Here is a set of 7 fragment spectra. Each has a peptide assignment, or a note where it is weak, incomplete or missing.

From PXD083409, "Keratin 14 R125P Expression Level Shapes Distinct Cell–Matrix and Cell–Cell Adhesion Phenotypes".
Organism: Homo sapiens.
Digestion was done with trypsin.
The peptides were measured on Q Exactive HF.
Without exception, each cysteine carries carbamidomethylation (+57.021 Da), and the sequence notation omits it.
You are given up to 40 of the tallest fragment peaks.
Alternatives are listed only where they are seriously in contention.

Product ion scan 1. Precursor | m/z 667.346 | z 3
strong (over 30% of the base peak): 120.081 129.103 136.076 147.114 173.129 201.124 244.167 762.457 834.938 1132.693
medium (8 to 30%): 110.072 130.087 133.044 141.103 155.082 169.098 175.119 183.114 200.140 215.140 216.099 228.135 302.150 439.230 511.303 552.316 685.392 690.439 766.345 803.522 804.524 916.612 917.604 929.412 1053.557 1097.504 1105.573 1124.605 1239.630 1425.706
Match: ISMPGFKGEGPDVDVNLPK
Estimated confidence: 90%
Modifications: none
Monoisotopic mass: 1999.0085 Da
Explained intensity: 58%
Source protein: Neuroblast differentiation-associated protein AHNAK (AHNAK, Q09666)
Peak labels: 120.081 (Imm-F), 129.103 (y1-H2O+), 130.087 (y1-NH3+), 147.114 (y1+), 155.082 (internal-PG), 173.129 (a2+), 183.114 (b2-H2O+), 200.140 (internal-NL-CO), 201.124 (b2+), 228.135 (internal-NL), 244.167 (y2+), 302.150 (internal-PGF), 685.392 (y6+), 834.938 (y16++), 1053.557 (y10+), 1239.630 (y12+)

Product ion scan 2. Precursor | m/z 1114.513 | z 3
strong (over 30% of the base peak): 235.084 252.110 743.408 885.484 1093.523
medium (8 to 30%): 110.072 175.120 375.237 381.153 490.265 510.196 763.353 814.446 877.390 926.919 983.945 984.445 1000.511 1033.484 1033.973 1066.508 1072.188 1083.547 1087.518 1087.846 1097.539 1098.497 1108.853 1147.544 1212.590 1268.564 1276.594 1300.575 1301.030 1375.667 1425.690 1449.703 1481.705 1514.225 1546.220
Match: NHEEEM[Oxidation]NALRGQVGGDVNVEM[Oxidation]DAAPGVDLSR
Estimated confidence: 99%
Modifications: oxidation on M6 and oxidation on M21
Monoisotopic mass: 3340.5048 Da
Explained intensity: 64%
Source protein: Keratin, type I cytoskeletal 14 (KRT14, P02533)
Peak labels: 110.072 (Imm-H), 175.120 (y1+), 235.084 (b2-NH3+), 252.110 (b2+), 375.237 (y3+), 381.153 (b3+), 490.265 (y4+), 510.196 (b4+), 743.408 (y7+), 814.446 (y8+), 877.390 (b16++), 885.484 (y9+), 926.919 (b17++), 983.945 (b18++), 984.445 (b18++ M+1), 1000.511 (y10+), 1033.484 (b19++), 1083.547 (y11-CH4SO+), 1147.544 (y11+), 1212.590 (y12-CH4SO+), 1276.594 (y12+), 1375.667 (y13+)

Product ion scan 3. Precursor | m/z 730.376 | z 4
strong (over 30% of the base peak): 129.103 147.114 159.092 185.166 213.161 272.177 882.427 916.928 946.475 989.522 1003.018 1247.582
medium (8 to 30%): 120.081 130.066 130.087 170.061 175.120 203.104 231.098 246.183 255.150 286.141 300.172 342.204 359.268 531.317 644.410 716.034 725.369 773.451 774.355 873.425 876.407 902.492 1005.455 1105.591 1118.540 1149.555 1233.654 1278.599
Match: TEELNREVATNSELVQSGKSEISELR
Estimated confidence: 60%
Peak labels: 175.120 (y1+), 203.104 (a2+), 231.098 (b2+), 725.369 (b6-H2O+), 1105.591 (y10+), 1233.654 (y11+)

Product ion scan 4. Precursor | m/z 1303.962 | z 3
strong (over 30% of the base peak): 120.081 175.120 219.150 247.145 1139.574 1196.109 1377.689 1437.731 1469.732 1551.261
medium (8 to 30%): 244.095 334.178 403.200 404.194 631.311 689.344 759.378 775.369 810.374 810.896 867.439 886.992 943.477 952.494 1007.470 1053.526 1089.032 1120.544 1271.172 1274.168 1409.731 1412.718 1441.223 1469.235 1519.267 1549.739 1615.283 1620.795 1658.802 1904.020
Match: FVSSSSSGAYGGGYGGVLTASDGLLAGNEKLTM[Oxidation]QNLNDR
Estimated confidence: 90%
Modifications: oxidation on M33
Monoisotopic mass: 3908.8487 Da
Explained intensity: 46%
Source protein: Keratin, type I cytoskeletal 19 (KRT19, P08727)
Peak labels: 120.081 (Imm-F), 175.120 (y1+), 219.150 (a2+), 244.095 (internal-NE), 247.145 (b2+), 334.178 (b3+), 403.200 (b4-H2O+), 404.194 (y3+), 631.311 (y5+), 689.344 (y11++), 759.378 (y6+), 810.374 (b9+), 943.477 (y17-NH3++), 1007.470 (y8+), 1120.544 (y9+), 1377.689 (y11+), 1469.235 (y29++)

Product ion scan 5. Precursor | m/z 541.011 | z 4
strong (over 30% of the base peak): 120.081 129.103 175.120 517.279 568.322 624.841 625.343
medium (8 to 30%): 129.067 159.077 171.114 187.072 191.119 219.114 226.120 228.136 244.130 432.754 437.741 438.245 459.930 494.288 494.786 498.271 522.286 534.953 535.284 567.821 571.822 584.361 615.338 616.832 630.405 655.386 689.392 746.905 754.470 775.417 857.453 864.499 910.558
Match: DAEM[Oxidation]PATEKDLAEDAPWKK
Estimated confidence: 60%
Peak labels: 129.103 (y1-H2O+), 159.077 (a2+), 187.072 (b2+)

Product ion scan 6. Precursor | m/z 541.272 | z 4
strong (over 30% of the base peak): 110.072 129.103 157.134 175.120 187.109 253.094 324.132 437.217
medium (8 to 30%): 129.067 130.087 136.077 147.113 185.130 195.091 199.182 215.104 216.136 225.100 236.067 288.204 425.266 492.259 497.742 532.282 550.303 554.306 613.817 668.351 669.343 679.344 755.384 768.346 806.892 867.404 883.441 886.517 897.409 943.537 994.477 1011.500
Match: DHALLEEQSKQQSNEHLR
Estimated confidence: 99%
Modifications: none
Monoisotopic mass: 2161.0512 Da
Explained intensity: 62%
Source protein: Alpha-actinin-4 (ACTN4, O43707)
Peak labels: 110.072 (Imm-H), 157.134 (internal-AL-CO), 175.120 (y1+), 185.130 (internal-AL), 216.136 (internal-SK), 225.100 (a2+), 253.094 (b2+), 288.204 (y2+), 324.132 (b3+), 425.266 (y3+), 437.217 (b4+), 497.742 (y8-NH3++), 550.303 (b5+), 554.306 (y4+), 613.817 (y10++), 668.351 (y5+), 679.344 (b6+), 755.384 (y6+), 806.892 (y13++), 883.441 (y7+), 994.477 (b17++), 1011.500 (y8+)

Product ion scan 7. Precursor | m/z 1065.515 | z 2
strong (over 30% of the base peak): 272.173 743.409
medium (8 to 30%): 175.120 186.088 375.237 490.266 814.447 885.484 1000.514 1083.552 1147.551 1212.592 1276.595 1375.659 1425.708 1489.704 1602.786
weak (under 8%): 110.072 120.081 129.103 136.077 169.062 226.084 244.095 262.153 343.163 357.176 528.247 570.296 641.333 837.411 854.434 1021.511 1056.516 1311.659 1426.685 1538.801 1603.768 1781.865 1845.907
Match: GQVGGEINVEM[Oxidation]DAAPGVDLSR
Estimated confidence: 99%
Modifications: oxidation on M11
Monoisotopic mass: 2129.0059 Da
Explained intensity: 78%
Source protein: Keratin, type I cytoskeletal 17 (KRT17, Q04695)
Peak labels: 169.062 (b2-NH3+), 175.120 (y1+), 186.088 (b2+), 226.084 (internal-GGE-H2O), 244.095 (internal-GGE), 262.153 (y2+), 343.163 (internal-NVE), 357.176 (internal-EIN), 375.237 (y3+), 490.266 (y4+), 528.247 (b6+), 641.333 (b7+), 743.409 (y7+), 814.447 (y8+), 837.411 (b9-NH3+), 854.434 (b9+), 885.484 (y9+), 1000.514 (y10+), 1056.516 (precursor-H2O++), 1083.552 (y11-CH4SO+), 1147.551 (y11+), 1212.592 (y12-CH4SO+), 1276.595 (y12+), 1311.659 (y13-CH4SO+), 1375.659 (y13+), 1425.708 (y14-CH4SO+), 1489.704 (y14+), 1602.786 (y15+)